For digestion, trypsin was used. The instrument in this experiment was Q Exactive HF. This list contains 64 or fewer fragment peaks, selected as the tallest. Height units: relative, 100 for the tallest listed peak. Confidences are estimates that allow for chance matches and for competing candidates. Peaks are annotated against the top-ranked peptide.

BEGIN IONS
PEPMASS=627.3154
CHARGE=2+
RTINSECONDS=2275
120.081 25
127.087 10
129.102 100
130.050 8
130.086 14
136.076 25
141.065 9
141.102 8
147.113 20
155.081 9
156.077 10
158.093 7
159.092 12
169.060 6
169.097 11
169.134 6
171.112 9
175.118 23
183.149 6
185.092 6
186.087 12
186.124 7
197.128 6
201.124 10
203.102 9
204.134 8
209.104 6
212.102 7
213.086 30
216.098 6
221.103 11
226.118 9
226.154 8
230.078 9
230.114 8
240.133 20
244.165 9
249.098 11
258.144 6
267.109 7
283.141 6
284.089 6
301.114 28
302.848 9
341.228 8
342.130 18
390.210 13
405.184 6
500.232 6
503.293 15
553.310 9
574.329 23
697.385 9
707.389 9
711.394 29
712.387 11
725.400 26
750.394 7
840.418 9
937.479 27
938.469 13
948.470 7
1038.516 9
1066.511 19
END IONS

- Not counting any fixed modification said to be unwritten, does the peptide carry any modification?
  Nope.

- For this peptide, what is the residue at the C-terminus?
  Arginine, R.

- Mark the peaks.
  y1 +R 175.118 | y4 +AGS 390.210 | y5 +I 503.293 | y6 +A 574.329 | y7 +H 711.394 | b2 +AN 186.087 | b3 +D 301.114 | b2-NH3 169.060 | b3-NH3 284.089 | a2 158.093 | internal AGS 216.098

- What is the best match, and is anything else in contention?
  1. ANDLEHAIAGSR, 99%

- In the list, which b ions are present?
  b2 and b3.